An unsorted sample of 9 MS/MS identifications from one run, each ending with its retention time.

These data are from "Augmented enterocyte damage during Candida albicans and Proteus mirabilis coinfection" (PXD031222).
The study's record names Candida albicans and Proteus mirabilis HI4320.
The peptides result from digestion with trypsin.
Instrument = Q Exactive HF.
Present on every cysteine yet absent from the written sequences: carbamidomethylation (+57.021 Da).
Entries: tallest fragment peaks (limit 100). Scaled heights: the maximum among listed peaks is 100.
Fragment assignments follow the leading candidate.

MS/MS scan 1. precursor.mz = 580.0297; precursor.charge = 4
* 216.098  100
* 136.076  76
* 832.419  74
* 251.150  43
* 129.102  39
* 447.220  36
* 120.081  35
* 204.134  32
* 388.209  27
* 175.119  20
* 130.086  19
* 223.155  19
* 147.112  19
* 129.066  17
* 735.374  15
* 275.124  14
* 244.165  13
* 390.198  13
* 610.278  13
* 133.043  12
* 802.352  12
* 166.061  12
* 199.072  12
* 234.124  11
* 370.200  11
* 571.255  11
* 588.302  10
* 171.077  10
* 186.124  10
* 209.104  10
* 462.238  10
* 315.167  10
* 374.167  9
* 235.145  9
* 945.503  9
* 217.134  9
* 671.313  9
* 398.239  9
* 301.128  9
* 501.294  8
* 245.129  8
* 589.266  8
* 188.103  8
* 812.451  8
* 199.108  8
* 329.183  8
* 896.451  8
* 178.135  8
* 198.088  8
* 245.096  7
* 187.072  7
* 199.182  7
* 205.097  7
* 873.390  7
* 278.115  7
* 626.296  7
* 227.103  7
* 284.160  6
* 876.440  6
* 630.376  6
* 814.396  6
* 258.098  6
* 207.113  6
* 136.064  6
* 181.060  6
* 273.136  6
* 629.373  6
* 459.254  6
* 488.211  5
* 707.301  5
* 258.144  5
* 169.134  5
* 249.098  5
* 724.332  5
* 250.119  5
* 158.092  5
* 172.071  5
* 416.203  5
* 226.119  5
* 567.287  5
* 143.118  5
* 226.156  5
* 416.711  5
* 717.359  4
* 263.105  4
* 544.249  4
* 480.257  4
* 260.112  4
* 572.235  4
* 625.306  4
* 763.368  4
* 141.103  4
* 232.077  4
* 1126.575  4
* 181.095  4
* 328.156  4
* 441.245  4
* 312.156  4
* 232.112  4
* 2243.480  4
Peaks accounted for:
- y(1), 147.11
- y(2), 204.13
- y(4), 390.20
- y(5), 447.22
- y(6), 610.28
- y(7), 724.33
- b(2), 251.15
- b(3), 388.21
- b(4), 501.29
- b(7), 876.44
- b(9), 1126.58
- y(1)-H2O, 129.10
- y(1)-NH3, 130.09
- y(2)-H2O, 186.12
- y(3)-H2O, 315.17
- y(7)-NH3, 707.30
- b(3)-H2O, 370.20
- a(2), 223.16
- YGG internal, 278.12
- C(cam) immonium, 133.04
- Y immonium, 136.08
Suggested sequence: LHHIM(ox)LDIHHACVNYGGEGK
Reliability: 0.99
Elution time: 51.9 minutes

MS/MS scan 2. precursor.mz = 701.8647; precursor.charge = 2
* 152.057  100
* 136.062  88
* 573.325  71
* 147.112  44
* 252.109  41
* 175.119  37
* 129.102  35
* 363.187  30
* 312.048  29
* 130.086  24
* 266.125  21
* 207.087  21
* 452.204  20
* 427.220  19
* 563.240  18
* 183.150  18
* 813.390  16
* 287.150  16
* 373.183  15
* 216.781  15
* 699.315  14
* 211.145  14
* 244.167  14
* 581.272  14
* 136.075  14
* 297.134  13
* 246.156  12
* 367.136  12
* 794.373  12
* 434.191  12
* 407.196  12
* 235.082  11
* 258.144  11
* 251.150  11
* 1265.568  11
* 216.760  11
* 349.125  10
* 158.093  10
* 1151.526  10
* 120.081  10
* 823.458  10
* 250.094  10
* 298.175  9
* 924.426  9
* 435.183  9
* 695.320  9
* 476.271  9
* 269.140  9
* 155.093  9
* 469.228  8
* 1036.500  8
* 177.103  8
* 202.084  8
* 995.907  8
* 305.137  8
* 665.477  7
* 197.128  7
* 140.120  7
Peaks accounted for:
- y(1), 147.11
- y(3), 363.19
- y(4), 476.27
- y(5), 573.33
- b(3), 452.20
- y(1)-H2O, 129.10
- y(1)-NH3, 130.09
- y(2)-H2O, 258.14
- b(2)-H2O, 297.13
- b(3)-H2O, 434.19
- b(4)-NH3, 563.24
- b(5)-H2O, 699.32
- b(6)-NH3^2, 407.20
- a(2), 287.15
- PLS internal, 298.18
- PLSE internal, 427.22
Suggested sequence: QWHQHIPLSEK
Reliability: 0.99
Elution time: 32.2 minutes

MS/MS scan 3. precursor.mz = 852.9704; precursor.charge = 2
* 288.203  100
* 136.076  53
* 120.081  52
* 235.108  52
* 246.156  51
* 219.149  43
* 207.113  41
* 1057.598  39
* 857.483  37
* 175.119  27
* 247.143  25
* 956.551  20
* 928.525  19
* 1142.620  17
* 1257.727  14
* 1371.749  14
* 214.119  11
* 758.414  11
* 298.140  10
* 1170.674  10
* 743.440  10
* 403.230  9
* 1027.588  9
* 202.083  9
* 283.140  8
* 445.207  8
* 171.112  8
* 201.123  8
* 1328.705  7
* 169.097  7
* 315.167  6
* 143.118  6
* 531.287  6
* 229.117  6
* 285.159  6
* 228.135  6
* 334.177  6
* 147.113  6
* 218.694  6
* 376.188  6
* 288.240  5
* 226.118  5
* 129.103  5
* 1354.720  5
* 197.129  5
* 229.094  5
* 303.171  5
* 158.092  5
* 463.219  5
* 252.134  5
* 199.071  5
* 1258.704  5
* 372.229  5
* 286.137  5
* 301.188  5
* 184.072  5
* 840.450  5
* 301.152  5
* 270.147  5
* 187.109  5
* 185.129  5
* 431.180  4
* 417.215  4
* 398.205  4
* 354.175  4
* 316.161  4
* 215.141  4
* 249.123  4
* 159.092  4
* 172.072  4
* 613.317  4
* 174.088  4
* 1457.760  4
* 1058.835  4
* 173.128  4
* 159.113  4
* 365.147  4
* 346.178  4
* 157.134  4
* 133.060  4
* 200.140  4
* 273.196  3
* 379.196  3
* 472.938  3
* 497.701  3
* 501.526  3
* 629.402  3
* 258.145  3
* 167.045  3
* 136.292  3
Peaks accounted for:
- y(1), 175.12
- y(2), 288.20
- y(3), 403.23
- y(5), 629.40
- y(6), 743.44
- y(7), 857.48
- y(8), 956.55
- y(9), 1057.60
- y(10), 1170.67
- y(12), 1371.75
- b(2), 235.11
- b(3), 334.18
- y(1)-NH3, 158.09
- y(7)-NH3, 840.45
- y(12)-NH3, 1354.72
- a(2), 207.11
- AV-CO internal, 143.12
- AV internal, 171.11
- SL-CO internal, 173.13
- NS-CO internal, 174.09
- NS-H2O internal, 184.07
- NL-CO internal, 200.14
- SL internal, 201.12
- NS internal, 202.08
- VN internal, 214.12
- NL internal, 228.14
- NN internal, 229.09
- LD internal, 229.12
- VNS-H2O internal, 283.14
- VNS internal, 301.15
- NSL internal, 315.17
- Y immonium, 136.08
Suggested sequence: YAVNSLTVNNLLDLR
Reliability: 0.99
Probably co-isolated: FVESVDVAVNLGIDAR [z=2] - y(2) 246.16, b(2) 247.14, b(3) 376.19, b(4) 463.22, y(5) 531.29, y(7) 758.41, y(9) 928.53, y(10) 1027.59, y(11) 1142.62, y(14) 1457.76
Elution time: 150.3 minutes

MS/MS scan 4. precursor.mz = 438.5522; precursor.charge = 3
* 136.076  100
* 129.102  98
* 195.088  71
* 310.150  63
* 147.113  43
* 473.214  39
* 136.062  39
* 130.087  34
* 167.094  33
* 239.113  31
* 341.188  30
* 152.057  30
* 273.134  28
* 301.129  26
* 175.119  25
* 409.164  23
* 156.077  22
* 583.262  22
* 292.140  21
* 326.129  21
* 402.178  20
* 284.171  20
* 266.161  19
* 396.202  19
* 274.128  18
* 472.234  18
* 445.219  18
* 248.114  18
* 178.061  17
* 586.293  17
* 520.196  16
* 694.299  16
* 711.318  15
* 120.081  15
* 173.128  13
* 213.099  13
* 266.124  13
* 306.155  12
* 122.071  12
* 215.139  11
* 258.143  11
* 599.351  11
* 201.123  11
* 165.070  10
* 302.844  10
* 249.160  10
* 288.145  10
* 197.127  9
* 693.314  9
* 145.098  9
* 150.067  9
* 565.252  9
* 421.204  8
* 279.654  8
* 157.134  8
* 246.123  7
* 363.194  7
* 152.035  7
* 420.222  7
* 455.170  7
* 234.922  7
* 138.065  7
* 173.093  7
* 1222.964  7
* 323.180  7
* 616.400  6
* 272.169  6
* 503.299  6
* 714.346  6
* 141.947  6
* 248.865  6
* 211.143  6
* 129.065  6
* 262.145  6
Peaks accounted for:
- y(1), 147.11
- y(2), 284.17
- y(3), 341.19
- y(4), 472.23
- b(2), 173.09
- b(3), 310.15
- b(4), 473.21
- b(5), 586.29
- b(6), 714.35
- y(1)-H2O, 129.10
- y(1)-NH3, 130.09
- y(2)-H2O, 266.16
- y(3)-H2O, 323.18
- y(5)-NH3, 583.26
- y(6)-NH3, 711.32
- b(3)-H2O, 292.14
- a(2), 145.10
- a(4), 445.22
- MGH internal, 326.13
- THY internal, 402.18
- Y immonium, 136.08
Suggested sequence: ATHYLQQMGHK
Reliability: 0.99
Elution time: 20.2 minutes

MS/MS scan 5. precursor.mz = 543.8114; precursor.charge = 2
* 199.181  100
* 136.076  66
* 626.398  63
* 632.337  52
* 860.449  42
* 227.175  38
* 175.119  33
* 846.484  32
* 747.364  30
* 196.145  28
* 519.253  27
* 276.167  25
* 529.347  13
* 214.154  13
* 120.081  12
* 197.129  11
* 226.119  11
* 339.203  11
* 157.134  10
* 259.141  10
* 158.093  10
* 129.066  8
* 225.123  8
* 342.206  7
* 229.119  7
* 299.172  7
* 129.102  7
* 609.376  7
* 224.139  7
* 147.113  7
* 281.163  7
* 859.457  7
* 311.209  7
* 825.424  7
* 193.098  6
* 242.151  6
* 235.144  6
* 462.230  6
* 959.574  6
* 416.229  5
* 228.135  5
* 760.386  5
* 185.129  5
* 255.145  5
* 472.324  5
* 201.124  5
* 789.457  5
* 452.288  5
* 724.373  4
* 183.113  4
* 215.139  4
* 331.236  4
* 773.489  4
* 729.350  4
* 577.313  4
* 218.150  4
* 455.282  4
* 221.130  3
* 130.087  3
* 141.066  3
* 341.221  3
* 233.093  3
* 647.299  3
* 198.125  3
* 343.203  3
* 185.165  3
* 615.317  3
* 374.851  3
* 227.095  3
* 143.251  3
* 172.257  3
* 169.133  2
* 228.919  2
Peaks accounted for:
- y(1), 175.12
- y(2), 276.17
- y(4), 462.23
- y(5), 519.25
- y(6), 632.34
- y(7), 747.36
- y(8), 860.45
- b(2), 227.18
- b(4), 455.28
- y(1)-NH3, 158.09
- y(2)-NH3, 259.14
- y(7)-H2O, 729.35
- a(2), 199.18
- LD-CO internal, 201.12
- LGG internal, 228.14
- LD internal, 229.12
- ILD internal, 342.21
Suggested sequence: LILDLGGETR
Reliability: 0.99
Elution time: 76.4 minutes

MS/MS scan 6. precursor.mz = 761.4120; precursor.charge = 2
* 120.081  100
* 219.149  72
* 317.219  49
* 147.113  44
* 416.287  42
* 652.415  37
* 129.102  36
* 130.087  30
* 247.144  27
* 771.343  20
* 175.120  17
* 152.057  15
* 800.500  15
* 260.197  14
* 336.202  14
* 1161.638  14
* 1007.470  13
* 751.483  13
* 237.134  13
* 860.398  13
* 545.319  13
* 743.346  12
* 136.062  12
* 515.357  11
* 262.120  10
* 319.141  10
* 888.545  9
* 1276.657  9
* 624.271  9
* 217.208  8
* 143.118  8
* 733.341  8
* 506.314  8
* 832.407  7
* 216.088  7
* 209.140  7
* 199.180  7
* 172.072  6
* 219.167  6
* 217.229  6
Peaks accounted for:
- y(1), 147.11
- y(2), 260.20
- y(3), 317.22
- y(4), 416.29
- y(5), 515.36
- y(6), 652.42
- y(7), 751.48
- y(8), 888.55
- y(11), 1161.64
- b(2), 247.14
- b(7), 771.34
- b(9), 1007.47
- y(1)-H2O, 129.10
- y(1)-NH3, 130.09
- a(2), 219.15
- a(7), 743.35
- NG internal, 172.07
- HV-CO internal, 209.14
- HV internal, 237.13
- FN internal, 262.12
- FNG internal, 319.14
- VHV internal, 336.20
- F immonium, 120.08
Suggested sequence: VFNGSEHVHVVGLK
Reliability: 0.99
Elution time: 39.8 minutes

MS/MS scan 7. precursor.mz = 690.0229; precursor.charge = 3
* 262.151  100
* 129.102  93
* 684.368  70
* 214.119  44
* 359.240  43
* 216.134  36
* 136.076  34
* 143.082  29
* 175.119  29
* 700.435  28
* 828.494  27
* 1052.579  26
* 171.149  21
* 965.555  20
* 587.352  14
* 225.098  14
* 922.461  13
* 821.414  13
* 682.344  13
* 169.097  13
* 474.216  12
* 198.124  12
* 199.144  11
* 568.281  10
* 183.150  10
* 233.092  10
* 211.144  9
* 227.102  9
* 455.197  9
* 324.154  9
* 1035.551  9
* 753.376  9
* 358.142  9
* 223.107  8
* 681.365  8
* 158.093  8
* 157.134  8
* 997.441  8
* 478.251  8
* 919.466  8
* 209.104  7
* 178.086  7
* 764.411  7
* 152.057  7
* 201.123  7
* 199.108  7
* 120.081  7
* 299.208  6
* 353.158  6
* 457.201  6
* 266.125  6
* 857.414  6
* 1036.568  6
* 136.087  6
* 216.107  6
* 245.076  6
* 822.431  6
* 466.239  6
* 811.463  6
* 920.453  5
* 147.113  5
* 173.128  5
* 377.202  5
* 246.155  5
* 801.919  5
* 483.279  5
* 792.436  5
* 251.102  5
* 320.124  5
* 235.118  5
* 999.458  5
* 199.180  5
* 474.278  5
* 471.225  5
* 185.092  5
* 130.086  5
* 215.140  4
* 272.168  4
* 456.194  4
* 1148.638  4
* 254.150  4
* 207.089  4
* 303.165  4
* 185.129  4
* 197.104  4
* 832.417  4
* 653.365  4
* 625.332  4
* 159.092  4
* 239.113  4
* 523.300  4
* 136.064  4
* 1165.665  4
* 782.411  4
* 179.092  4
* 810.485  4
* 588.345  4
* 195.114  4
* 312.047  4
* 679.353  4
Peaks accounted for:
- y(1), 175.12
- y(2), 262.15
- y(6), 684.37
- y(7), 821.41
- y(8), 922.46
- y(9), 1035.55
- y(10), 1148.64
- y(14)^2, 801.92
- b(2), 251.10
- y(1)-NH3, 158.09
- y(4)-NH3, 457.20
- b(2)-H2O, 233.09
- b(3)-H2O, 320.12
- a(2), 223.11
- SSK internal, 303.17
- PPE internal, 324.15
- PEM internal, 358.14
- PPEM internal, 455.20
- PEML internal, 471.23
- PPEML internal, 568.28
- PPEMLL internal, 681.37
- Y immonium, 136.08
Suggested sequence: YSSKPPEMLLTHPLPDSR
Reliability: 0.99
Probably co-isolated: VVTASDSGGTVVDEAGFTTEK [z=3] - y(1) 147.11, b(2) 199.14, y(3) 377.20, y(4) 478.25, y(6) 682.34, y(7) 753.38, y(9) 997.44
Elution time: 66.0 minutes

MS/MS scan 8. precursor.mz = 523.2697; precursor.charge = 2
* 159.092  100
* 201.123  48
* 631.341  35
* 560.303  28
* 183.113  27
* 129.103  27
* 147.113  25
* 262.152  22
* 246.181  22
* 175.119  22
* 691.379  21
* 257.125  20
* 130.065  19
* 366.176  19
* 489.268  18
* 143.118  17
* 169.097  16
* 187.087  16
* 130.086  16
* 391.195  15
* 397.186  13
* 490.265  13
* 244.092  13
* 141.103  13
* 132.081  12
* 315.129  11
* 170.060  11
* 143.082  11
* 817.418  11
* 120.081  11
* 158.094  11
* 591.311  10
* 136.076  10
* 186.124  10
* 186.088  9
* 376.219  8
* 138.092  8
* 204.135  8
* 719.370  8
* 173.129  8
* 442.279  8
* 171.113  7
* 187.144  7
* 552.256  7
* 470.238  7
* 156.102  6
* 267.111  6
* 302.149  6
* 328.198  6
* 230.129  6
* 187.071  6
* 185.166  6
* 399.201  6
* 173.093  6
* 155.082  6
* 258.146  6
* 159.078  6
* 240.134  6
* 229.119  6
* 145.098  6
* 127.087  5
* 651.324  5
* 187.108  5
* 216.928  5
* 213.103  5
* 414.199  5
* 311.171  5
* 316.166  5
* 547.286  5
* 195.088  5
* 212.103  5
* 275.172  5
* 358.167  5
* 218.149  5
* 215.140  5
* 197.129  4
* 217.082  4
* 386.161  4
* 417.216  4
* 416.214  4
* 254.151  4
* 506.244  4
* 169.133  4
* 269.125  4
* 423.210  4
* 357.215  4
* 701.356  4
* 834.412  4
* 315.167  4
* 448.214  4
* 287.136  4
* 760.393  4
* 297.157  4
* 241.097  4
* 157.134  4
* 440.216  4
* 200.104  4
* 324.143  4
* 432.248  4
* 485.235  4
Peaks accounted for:
- y(1), 147.11
- y(2), 246.18
- y(4), 432.25
- y(5), 489.27
- y(6), 560.30
- y(7), 631.34
- y(8), 817.42
- b(2), 229.12
- y(1)-H2O, 129.10
- y(1)-NH3, 130.09
- y(3)-H2O, 357.22
- b(3)-H2O, 397.19
- a(2), 201.12
- AGG internal, 186.09
- AAG internal, 200.10
- GGE internal, 244.09
- AAGG internal, 257.13
- AGGE internal, 315.13
- W immonium, 159.09
Suggested sequence: EVWAAGGEVK
Reliability: 0.99
Probably co-isolated: VEHWVAQGATVSER [z=3] - y(1) 175.12, b(3) 366.18, y(3) 391.20, y(4) 490.27, b(4) 552.26, y(5) 591.31, b(5) 651.32, y(7) 719.37
Elution time: 36.7 minutes

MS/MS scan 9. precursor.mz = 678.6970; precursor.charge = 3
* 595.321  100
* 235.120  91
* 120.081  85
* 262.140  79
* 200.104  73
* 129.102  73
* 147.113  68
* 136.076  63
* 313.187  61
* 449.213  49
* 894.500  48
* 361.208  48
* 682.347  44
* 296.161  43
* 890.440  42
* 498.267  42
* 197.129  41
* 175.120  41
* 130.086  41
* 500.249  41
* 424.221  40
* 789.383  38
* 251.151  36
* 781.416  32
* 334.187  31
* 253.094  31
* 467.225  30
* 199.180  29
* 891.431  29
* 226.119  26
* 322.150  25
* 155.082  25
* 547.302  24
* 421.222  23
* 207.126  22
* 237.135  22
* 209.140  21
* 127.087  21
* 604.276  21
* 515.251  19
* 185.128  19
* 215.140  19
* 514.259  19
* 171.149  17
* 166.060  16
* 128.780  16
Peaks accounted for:
- y(1), 147.11
- y(2), 262.14
- y(3), 361.21
- y(4), 498.27
- y(5), 595.32
- y(6), 682.35
- y(7), 781.42
- y(8), 894.50
- b(3), 296.16
- b(4), 424.22
- b(7), 789.38
- b(8), 890.44
- b(9)^2, 514.26
- y(1)-H2O, 129.10
- y(1)-NH3, 130.09
- a(2), 197.13
- LAQ internal, 313.19
- SPH internal, 322.15
- PHV internal, 334.19
- VSPH internal, 421.22
- PHVD internal, 449.21
- LHDT internal, 467.23
Suggested sequence: (pyro)-QLAQLHDTHLLVSPHVDK
Reliability: 0.99
Elution time: 82.5 minutes